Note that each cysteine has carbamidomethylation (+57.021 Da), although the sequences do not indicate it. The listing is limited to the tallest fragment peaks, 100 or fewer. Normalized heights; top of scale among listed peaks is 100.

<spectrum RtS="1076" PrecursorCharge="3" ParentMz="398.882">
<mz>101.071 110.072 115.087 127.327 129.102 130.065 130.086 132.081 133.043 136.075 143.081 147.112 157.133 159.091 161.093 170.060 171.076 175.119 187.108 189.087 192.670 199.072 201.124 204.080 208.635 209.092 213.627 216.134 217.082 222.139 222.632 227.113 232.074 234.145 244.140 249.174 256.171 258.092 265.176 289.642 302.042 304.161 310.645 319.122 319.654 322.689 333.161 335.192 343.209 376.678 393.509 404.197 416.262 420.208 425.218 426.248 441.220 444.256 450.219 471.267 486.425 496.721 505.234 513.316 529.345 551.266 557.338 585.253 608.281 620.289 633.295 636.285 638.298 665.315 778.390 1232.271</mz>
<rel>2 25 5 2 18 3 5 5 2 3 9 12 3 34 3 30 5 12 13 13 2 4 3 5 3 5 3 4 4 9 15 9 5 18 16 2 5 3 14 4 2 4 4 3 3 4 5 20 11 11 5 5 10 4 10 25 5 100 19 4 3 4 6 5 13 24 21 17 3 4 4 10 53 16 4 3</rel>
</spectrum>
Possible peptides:
1. SRVTISTDTSK (confident)
Mods: none | Calculated monoisotopic mass: 1193.6252 Da | Explained intensity: 57% | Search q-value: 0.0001 | Observed mass: 1193.624 Da | Residues whose order the peaks leave open: S1-R2
Fragment ions: y1 +K 147.11, y2 +S 234.15, y3 +T 335.19, y4 +D 450.22, y5 +T 551.27, y6 +S 638.30, y6++ 319.65, b2 +SR 244.14, b3 +V 343.21, b4 +T 444.26, b4++ 222.63, b5 +I 557.34, b6++ +S 322.69, y1-H2O 129.10, y1-NH3 130.09, y2-H2O 216.13, y6-H2O 620.29, y6-H2O++ 310.65, b2-NH3 227.11, b4-H2O 426.25, b4-H2O++ 213.63, a4 416.26, a5 529.35, int(ST-CO) 161.09, int(ST-H2O) 171.08, int(ST) 189.09, int(TD-H2O) 199.07, int(VT) 201.12, int(TD) 217.08

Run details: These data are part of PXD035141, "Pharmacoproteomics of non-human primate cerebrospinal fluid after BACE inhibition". Taxon: Macaca mulatta. The sample: material: cerebrospinal fluid. Digestion: trypsin. The spectra come from Q Exactive, and fragmentation was by HCD.